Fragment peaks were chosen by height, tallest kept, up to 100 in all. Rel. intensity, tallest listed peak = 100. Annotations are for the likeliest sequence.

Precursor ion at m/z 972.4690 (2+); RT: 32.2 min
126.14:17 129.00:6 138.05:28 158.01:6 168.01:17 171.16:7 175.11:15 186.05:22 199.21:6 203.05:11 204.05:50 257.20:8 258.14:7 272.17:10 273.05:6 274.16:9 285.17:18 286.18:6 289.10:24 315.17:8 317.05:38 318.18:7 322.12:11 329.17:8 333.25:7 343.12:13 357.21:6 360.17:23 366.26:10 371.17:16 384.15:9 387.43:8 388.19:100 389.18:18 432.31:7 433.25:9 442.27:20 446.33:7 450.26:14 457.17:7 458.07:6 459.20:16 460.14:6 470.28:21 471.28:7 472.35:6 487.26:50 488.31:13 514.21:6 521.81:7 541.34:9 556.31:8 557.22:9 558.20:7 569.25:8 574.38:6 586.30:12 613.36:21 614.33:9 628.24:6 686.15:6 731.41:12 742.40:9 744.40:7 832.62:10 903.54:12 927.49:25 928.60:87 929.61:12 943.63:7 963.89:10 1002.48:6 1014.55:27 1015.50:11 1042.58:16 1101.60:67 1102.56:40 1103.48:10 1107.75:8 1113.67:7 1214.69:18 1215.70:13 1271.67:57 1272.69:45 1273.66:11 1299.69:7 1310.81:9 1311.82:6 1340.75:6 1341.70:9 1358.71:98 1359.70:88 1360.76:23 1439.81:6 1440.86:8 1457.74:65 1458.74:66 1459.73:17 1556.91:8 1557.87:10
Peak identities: [(322.12, "y2"), (450.26, "y3"), (613.36, "y4"), (742.40, "y5"), (927.49, "y7"), (1014.55, "y8"), (1101.60, "y9"), (1214.69, "y10"), (1271.67, "y11"), (1358.71, "y12"), (1457.74, "y13"), (1556.91, "y14"), (203.05, "b2"), (317.05, "b3"), (388.19, "b4"), (487.26, "b5"), (586.30, "b6"), (432.31, "y3-H2O"), (433.25, "y3-NH3"), (1340.75, "y12-H2O"), (1341.70, "y12-NH3"), (1439.81, "y13-H2O"), (1440.86, "y13-NH3"), (371.17, "b4-NH3"), (470.28, "b5-NH3"), (569.25, "b6-NH3"), (289.10, "a3"), (360.17, "a4"), (459.20, "a5"), (175.11, "a2 or y1"), (389.18, "b4 M+1"), (471.28, "b5-NH3 M+1"), (488.31, "b5 M+1"), (614.33, "y4 M+1"), (1015.50, "y8 M+1"), (1102.56, "y9 M+1"), (1215.70, "y10 M+1"), (1272.69, "y11 M+1"), (1359.70, "y12 M+1"), (1458.74, "y13 M+1")]
First choice: VCNAVVSGLSSGQEYQFR
P(correct): 99%
Competing matches: none found
Theoretical neutral mass: 1942.9207 Da; Share of listed intensity explained: 61%; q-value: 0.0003; Source protein: Titin (Ttn, A2ASS6); Measured neutral mass: 1942.923 Da; Residues the ladder does not order: V1-C2, G12-Q13, F17-R18

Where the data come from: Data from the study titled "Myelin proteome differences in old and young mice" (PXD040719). Species: Mus musculus. Digestion of the proteins employed trypsin. Spectra were acquired by HCD fragmentation; the instrument was Orbitrap Fusion Lumos. Low-resolution MS/MS; allow 0.5 m/z on fragment masses.